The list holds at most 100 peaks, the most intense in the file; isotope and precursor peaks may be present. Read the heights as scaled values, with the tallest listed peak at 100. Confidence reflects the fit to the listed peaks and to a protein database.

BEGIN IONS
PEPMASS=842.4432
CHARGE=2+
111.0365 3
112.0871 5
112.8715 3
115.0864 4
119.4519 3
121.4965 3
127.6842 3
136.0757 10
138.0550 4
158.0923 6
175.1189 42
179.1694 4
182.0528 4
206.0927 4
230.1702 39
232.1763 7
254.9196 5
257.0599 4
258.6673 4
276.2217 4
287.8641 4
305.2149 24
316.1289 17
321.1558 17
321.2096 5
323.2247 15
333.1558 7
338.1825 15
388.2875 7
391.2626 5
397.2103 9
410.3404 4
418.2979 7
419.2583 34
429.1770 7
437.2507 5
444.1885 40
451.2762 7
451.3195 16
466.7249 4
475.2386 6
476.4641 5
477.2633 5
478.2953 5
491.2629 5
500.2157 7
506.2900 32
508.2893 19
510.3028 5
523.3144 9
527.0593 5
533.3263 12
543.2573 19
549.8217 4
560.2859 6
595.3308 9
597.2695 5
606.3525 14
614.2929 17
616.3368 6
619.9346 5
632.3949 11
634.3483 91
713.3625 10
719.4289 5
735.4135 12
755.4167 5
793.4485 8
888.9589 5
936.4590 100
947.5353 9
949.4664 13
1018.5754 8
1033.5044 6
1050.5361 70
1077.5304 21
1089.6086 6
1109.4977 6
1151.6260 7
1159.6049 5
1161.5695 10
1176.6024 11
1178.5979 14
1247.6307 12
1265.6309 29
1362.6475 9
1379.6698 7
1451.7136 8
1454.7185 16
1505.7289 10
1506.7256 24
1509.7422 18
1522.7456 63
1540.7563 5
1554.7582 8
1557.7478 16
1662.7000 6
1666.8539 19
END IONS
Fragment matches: y1 at 175.1189, y2 at 338.1825, y3 at 437.2507, y4 at 508.2893, y6 at 735.4135, y8 at 1050.5361, y9 at 1178.5979, y10 at 1265.6309, b1 at 419.2583, b2 at 506.2900, b3 at 634.3483, b5 at 949.4664, b6 at 1077.5304, b7 at 1176.6024, b8 at 1247.6307, y1-NH3 at 158.0923, y2-NH3 at 321.1558, y4-NH3 at 491.2629, y7-NH3 at 936.4590, y8-NH3 at 1033.5044, y9-NH3 at 1161.5695, b3-H2O at 616.3368, a1 at 391.2626, a2 at 478.2953, a3 at 606.3525, int PW[Dioxidation] at 316.1289, int QPW[Dioxidation] at 444.1885, int PW[Dioxidation]QV at 543.2573, int PW[Dioxidation]QVA at 614.2929, int PW[Dioxidation]QVAV at 713.3625, immonium R-NH3 at 112.0871, immonium Y at 136.0757, tag ion at 305.2149
Suggested sequence: [TMTpro]-NSQPW[Dioxidation]QVAVYR (confidence 0.90)
Elemental formula: C69[13C]7H115N19[15N]2O22
Theoretical neutral mass: 1682.8701 Da
Share of listed intensity explained: 57%
Order not fixed by the main ion series: P4-W5

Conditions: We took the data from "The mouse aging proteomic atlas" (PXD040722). The sample was sourced from Mus musculus. Recorded for this sample: strain: C57BL/6J; genotype: wild type; mixed in run: ages 6, 15, 24 and 30 months. Enzymatic digestion was performed using trypsin. The experiment used Orbitrap Fusion Lumos as its mass spectrometer.